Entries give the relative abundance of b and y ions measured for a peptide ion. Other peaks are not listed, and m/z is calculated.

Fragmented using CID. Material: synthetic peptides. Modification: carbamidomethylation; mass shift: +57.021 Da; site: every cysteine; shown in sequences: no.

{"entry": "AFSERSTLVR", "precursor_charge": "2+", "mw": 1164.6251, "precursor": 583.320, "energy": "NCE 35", "masses": [175.1190, 219.1128, 274.1874, 288.1792, 296.1479, 306.1448, 366.2298, 387.2714, 390.1878, 430.7511, 435.1874, 446.7298, 474.2671, 488.3191, 496.2640, 547.8013, 575.3511, 591.2885, 678.3206, 731.4523, 779.3682, 860.4948, 892.4523, 947.5269, 991.5208], "heights": [14, 5, 4, 2, 1, 3, 34, 4, 1, 5, 2, 2, 8, 9, 4, 6, 100, 6, 3, 1, 6, 1, 26, 2, 56], "label": ["y_1", "b_2", "y_2", "y_5^2", "b_5^2", "b_3", "y_6^2", "y_3", "b_7^2", "y_7^2", "b_4", "b_8^2", "y_8^2", "y_4", "b_9^2", "y_9^2", "y_5", "b_5", "b_6", "y_6", "b_7", "y_7", "b_8", "y_8", "b_9"]}

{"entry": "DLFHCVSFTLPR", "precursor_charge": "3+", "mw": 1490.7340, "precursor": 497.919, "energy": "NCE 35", "masses": [175.1190, 193.1315, 229.1183, 243.6554, 257.1264, 272.1717, 317.1896, 337.1418, 360.7056, 376.1867, 385.2558, 386.6760, 410.2398, 430.1920, 486.3035, 490.2551, 503.7262, 513.2456, 554.2501, 558.7845, 610.7921, 632.3188, 633.3719, 659.3184, 673.2762, 720.4039, 772.3447, 819.4723, 859.3767, 979.5030, 1006.4451, 1107.4928], "heights": [2, 1, 9, 6, 1, 28, 24, 1, 8, 2, 34, 20, 1, 66, 100, 4, 1, 1, 24, 2, 13, 46, 41, 1, 2, 20, 15, 1, 19, 1, 4, 1], "label": ["y_1", "y_3^2", "b_2", "y_4^2", "b_4^2", "y_2", "y_5^2", "b_5^2", "y_6^2", "b_3", "y_3", "b_6^2", "y_7^2", "b_7^2", "y_4", "y_8^2", "b_8^2", "b_4", "b_9^2", "y_9^2", "b_10^2", "y_10^2", "y_5", "b_11^2", "b_5", "y_6", "b_6", "y_7", "b_7", "y_8", "b_8", "b_9"]}

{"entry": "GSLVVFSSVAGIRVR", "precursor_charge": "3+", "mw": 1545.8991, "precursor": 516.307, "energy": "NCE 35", "masses": [145.0608, 175.1190, 215.6479, 258.1448, 272.1899, 274.1874, 300.7007, 336.2192, 357.2133, 385.7534, 429.2694, 430.2885, 456.2816, 472.7854, 543.3726, 546.3196, 595.8538, 603.3501, 637.3668, 645.3881, 671.4311, 690.3821, 701.9301, 745.4461, 770.4995, 777.4141, 857.5316, 876.4825, 944.5636, 947.5197, 1004.5411, 1117.6252], "heights": [1, 1, 1, 9, 1, 1, 5, 2, 21, 3, 8, 4, 18, 12, 1, 54, 100, 8, 1, 43, 1, 3, 19, 2, 1, 1, 1, 1, 1, 1, 1, 1], "label": ["b_2", "y_1", "y_3^2", "b_3", "y_4^2", "y_2", "y_5^2", "y_6^2", "b_4", "y_7^2", "y_8^2", "y_3", "b_5", "y_9^2", "y_4", "y_10^2", "y_11^2", "b_6", "b_13^2", "y_12^2", "y_6", "b_7", "y_13^2", "y_14^2", "y_7", "b_8", "y_8", "b_9", "y_9", "b_10", "b_11", "b_12"]}

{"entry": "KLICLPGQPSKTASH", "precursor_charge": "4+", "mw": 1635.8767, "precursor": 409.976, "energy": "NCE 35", "masses": [156.0768, 178.1388, 181.7677, 208.1004, 242.1863, 243.1088, 243.1293, 258.1541, 272.1479, 285.8155, 304.8226, 314.6962, 315.6639, 337.1736, 355.2704, 363.2226, 364.1903, 374.8683, 415.1936, 428.2118, 428.2196, 441.9200, 455.7626, 456.7303, 465.9065, 494.6097, 503.6012, 504.2890, 505.2567, 515.3010, 543.2885, 547.8050, 561.7988, 628.3851, 630.3206, 725.4379, 727.3734, 741.4109, 782.4593, 855.4319, 910.5179, 912.4534], "heights": [1, 1, 1, 1, 1, 1, 1, 2, 1, 1, 1, 6, 1, 21, 1, 1, 1, 1, 1, 1, 1, 1, 1, 2, 1, 1, 1, 1, 100, 21, 1, 1, 1, 5, 1, 1, 1, 1, 1, 1, 1, 1], "label": ["y_1", "b_3^2", "y_5^3", "y_4^2", "b_2", "y_2", "y_7^3", "b_4^2", "y_5^2", "y_8^3", "y_9^3", "b_5^2", "y_6^2", "y_10^3", "b_3", "b_6^2", "y_7^2", "y_11^3", "y_4", "y_12^3", "y_8^2", "b_12^3", "b_8^2", "y_9^2", "y_13^3", "b_14^3", "y_14^3", "b_9^2", "y_10^2", "b_4", "y_5", "b_10^2", "y_11^2", "b_5", "y_6", "b_6", "y_7", "b_14^2", "b_7", "y_8", "b_8", "y_9"]}

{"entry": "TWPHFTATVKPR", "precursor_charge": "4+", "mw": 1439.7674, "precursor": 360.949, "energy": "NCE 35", "masses": [134.0938, 136.5895, 167.1165, 175.1190, 200.6370, 200.7991, 224.4781, 250.1712, 258.1607, 261.6266, 272.1717, 288.1343, 300.6950, 307.1835, 335.1608, 336.2136, 352.8698, 385.1870, 385.6847, 400.2667, 421.2032, 447.2472, 460.2716, 499.3351, 521.2612, 522.2460, 528.8011, 577.3275, 600.3828, 669.3143, 671.4199, 770.3621, 772.4676, 841.3992, 919.5359, 942.4468], "heights": [1, 1, 1, 1, 1, 1, 1, 1, 1, 2, 1, 11, 1, 1, 1, 1, 6, 1, 100, 1, 1, 7, 4, 1, 1, 1, 2, 1, 1, 1, 1, 1, 1, 1, 1, 1], "label": ["y_3^3", "y_2^2", "y_4^3", "y_1", "y_3^2", "y_5^3", "y_6^3", "y_4^2", "y_7^3", "b_4^2", "y_2", "b_2", "y_5^2", "y_8^3", "b_5^2", "y_6^2", "y_9^3", "b_3", "b_6^2", "y_3", "b_7^2", "y_11^3", "y_8^2", "y_4", "b_9^2", "b_4", "y_9^2", "y_10^2", "y_5", "b_5", "y_6", "b_6", "y_7", "b_7", "y_8", "b_8"]}